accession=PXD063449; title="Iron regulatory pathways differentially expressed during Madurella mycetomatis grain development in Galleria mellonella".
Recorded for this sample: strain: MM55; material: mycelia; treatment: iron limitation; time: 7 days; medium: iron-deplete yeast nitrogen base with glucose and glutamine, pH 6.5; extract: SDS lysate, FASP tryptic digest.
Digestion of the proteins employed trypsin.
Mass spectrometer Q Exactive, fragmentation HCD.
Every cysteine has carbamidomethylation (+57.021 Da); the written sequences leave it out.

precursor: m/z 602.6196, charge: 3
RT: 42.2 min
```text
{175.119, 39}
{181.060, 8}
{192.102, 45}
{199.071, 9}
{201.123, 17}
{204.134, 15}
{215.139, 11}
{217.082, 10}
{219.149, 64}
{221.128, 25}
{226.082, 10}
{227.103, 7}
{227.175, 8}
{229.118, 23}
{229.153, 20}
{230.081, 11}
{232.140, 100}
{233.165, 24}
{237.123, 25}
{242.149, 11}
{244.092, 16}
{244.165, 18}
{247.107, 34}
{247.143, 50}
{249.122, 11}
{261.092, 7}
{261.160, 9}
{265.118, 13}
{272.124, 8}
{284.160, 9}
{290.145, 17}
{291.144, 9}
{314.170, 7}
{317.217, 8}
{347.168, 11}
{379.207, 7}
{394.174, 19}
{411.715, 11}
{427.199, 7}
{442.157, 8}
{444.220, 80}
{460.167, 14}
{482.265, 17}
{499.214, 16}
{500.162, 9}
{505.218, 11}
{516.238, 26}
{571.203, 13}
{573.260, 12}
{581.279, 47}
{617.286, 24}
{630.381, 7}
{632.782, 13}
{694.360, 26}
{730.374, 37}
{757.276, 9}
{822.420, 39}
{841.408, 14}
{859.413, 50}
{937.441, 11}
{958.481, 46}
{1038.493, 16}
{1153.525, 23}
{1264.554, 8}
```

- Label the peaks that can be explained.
  175.119 y1; 199.071 internal DT-H2O; 217.082 internal DT; 221.128 internal TF-CO; 232.140 y2; 233.165 internal FL-CO; 237.123 a2; 242.149 internal LQ; 244.092 internal QD; 247.107 b2-H2O; 249.122 internal TF; 261.160 internal FL; 265.118 b2; 291.144 y5++; 347.168 y3; 379.207 internal GAIH; 394.174 b3-H2O; 411.715 y8++; 444.220 y4; 460.167 internal QDTD; 581.279 y5; 632.782 y12-NH3++; 694.360 y6; 822.420 y8; 937.441 y9; 1038.493 y10; 1153.525 y11; 1264.554 y12-NH3

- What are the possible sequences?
  - YTFLQDTDGAIHPDGR 99%

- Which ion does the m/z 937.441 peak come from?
  The annotation at m/z 937.441 is y9, which stands for the last 9 residues (DGAIHPDGR), charge 1+.